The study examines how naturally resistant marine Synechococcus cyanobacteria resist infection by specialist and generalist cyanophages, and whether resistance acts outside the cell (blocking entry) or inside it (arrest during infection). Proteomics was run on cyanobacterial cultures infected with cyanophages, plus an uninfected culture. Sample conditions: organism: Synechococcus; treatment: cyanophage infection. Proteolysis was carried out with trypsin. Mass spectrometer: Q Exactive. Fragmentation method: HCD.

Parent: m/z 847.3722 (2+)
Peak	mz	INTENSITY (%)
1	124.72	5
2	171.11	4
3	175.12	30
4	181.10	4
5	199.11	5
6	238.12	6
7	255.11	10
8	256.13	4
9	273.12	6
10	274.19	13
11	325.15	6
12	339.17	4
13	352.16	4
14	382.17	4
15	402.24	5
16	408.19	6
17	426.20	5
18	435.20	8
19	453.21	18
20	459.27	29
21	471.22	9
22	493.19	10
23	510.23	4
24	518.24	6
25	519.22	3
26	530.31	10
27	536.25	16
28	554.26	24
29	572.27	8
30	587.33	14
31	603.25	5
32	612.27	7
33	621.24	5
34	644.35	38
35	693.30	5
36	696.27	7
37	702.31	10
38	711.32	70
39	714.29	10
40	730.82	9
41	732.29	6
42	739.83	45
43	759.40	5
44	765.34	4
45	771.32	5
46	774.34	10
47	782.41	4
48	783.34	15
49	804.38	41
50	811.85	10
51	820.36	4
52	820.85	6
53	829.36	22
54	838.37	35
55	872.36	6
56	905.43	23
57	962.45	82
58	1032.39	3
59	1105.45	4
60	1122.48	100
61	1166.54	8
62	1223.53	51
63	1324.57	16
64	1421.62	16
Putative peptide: AGSGPTTC(+57.02)GTC(+57.02)GGAGQVR
Probability: 0.99
Modified residues: carbamidomethylation on C8 and carbamidomethylation on C11; Calculated mass: 1692.7308 Da; Precursor mass error: -0.6 ppm; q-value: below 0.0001
Fragment annotation:
171.11	internal PT-CO
175.12	y1
181.10	internal PT-H2O
199.11	internal PT
238.12	internal GPT-H2O
255.11	b4-H2O
256.13	internal GPT
273.12	b4
274.19	y2
352.16	b5-H2O
402.24	y3
459.27	y4
471.22	b6
530.31	y5
554.26	b7-H2O
572.27	b7
587.33	y6
612.27	y12²⁺
644.35	y7
702.31	y14-H2O²⁺
711.32	y14²⁺
714.29	b8-H2O
730.82	y15-H2O²⁺
732.29	b8
739.83	y15²⁺
774.34	y16-H2O²⁺
783.34	y16²⁺
804.38	y8
811.85	y17²⁺
838.37	precursor-H2O²⁺
872.36	b10-H2O
905.43	y9
962.45	y10
1032.39	b11-H2O
1105.45	y11-NH3
1122.48	y11
1223.53	y12
1324.57	y13
1421.62	y14